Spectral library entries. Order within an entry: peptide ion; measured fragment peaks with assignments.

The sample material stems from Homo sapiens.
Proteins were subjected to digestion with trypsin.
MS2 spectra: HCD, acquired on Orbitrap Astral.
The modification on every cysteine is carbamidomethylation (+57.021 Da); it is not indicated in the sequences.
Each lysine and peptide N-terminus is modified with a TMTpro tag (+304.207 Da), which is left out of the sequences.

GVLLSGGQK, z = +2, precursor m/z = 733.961
136.075 20
179.171 20
223.106 23
230.170 56
233.180 46
286.154 33
296.068 21
305.215 54 intact tag
323.224 29
362.234 43 b1
388.288 32
416.715 30
433.308 60 a2
451.323 92 y1
461.303 96 b2
465.766 27
470.292 21
476.251 28
503.957 26
520.592 42
546.395 22 a3
574.388 70 b3
589.388 31
617.881 23
622.860 33
623.198 100
623.329 27
636.397 29 y3
658.819 22
661.940 20
687.467 63 b4
693.422 28 y4
701.971 25
709.934 48
725.444 20 p-NH3^2
774.501 34 b5
779.434 60
780.465 29 y5
786.463 23
835.574 30
836.649 61
860.389 22
860.481 25
862.983 30
866.463 21
872.004 23
1006.623 27 y7
1016.596 24 b8
1016.641 26
1022.532 21
1061.242 55
1144.688 24
1209.593 21
1276.794 21
1288.796 19
1304.789 28
1305.819 46
1306.784 24
1307.821 38
1308.791 35
1309.797 66
1312.820 30
1453.743 20
1722.845 21
Probability: 99%